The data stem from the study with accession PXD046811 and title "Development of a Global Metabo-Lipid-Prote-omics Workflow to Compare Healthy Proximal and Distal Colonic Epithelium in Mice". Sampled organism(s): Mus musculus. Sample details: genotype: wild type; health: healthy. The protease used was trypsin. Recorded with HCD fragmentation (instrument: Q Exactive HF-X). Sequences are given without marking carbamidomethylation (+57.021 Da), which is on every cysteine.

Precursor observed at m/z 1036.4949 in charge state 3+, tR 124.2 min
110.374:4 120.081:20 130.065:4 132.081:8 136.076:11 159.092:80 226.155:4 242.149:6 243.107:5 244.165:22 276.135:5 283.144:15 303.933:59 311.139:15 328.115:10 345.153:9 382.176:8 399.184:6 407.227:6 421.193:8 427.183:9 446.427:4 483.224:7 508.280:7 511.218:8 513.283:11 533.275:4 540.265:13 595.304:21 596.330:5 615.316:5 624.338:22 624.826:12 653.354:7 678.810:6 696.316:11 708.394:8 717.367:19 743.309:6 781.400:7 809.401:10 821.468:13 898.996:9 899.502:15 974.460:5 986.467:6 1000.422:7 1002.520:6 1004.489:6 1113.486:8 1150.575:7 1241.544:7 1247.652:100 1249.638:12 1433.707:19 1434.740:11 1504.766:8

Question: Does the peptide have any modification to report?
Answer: No modification to report.

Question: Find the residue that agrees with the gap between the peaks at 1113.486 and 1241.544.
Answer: Taking the difference yields 128.058, in agreement with glutamine (Q), residue mass 128.059.

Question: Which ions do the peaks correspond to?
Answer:
244.165 → y2
407.227 → y3
508.280 → y4
595.304 → y5
708.394 → y6
821.468 → y7
1247.652 → y11
624.338 → y11^2
1433.707 → y12
717.367 → y12^2
1504.766 → y13
311.139 → b2
382.176 → b3
511.218 → b4
743.309 → b6
1000.422 → b8
1113.486 → b9
1241.544 → b10
226.155 → y2-H2O
615.316 → y11-H2O^2
283.144 → a2
483.224 → a4
242.149 → QL internal
243.107 → QN internal
328.115 → PDD internal
427.183 → PDDV internal
540.265 → PDDVL internal
120.081 → immonium F
136.076 → immonium Y
159.092 → immonium W

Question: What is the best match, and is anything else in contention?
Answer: YFAETMEQLQNFTAWPDDVLISTYPK (very strong)

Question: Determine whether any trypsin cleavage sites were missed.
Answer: Missed sites: 0.

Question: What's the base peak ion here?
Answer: m/z: 1247.652 | Ion: y11 | Description: the last 11 residues (PDDVLISTYPK), charge 1+

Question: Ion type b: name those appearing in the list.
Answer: b2, b3, b4, b6, b8, b9 and b10.